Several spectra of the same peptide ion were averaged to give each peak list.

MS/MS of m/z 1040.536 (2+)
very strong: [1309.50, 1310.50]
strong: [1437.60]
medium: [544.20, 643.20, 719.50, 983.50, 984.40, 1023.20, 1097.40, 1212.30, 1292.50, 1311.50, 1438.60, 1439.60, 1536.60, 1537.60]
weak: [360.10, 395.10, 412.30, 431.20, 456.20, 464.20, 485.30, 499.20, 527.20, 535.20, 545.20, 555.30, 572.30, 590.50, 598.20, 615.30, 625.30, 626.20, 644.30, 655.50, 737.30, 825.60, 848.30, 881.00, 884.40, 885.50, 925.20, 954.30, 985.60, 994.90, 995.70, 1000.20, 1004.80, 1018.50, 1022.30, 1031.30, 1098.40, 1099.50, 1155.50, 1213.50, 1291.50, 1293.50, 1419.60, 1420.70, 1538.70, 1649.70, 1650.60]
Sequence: AC[+57.0215]AQLVKPGGDVFFSTLNR
Estimated confidence: 99%
Calculated mass: 2079.0571 Da; Intensity explained: 76%; Protein: Ubiquinone biosynthesis O-methyltransferase (ubiG, P17993); Location: 144-162; Organism: Escherichia coli
Matched peaks:
b(5)	544.20
b(5) isotope	545.20
b(6)-NH3	626.20
b(6)	643.20
b(6) isotope	644.30
y(6)	737.30
y(7)	884.40
y(7) isotope	885.50
a(10)	954.30
y(8)	983.50
y(8) isotope	984.40
b(11)	1097.40
y(10)	1155.50
y(11)	1212.30
y(11) isotope	1213.50
y(12)-H2O	1291.50
y(12)-NH3	1292.50
y(12)-NH3 isotope	1293.50
y(12)	1309.50
y(12) isotope	1310.50
y(13)-H2O	1419.60
y(13)-NH3	1420.70
y(13)	1437.60
y(13) isotope	1438.60
y(14)	1536.60
y(14) isotope	1537.60

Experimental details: The sample material stems from Escherichia coli. Fragmentation: CID. Fragment masses are of low resolution, good to about 0.5 m/z.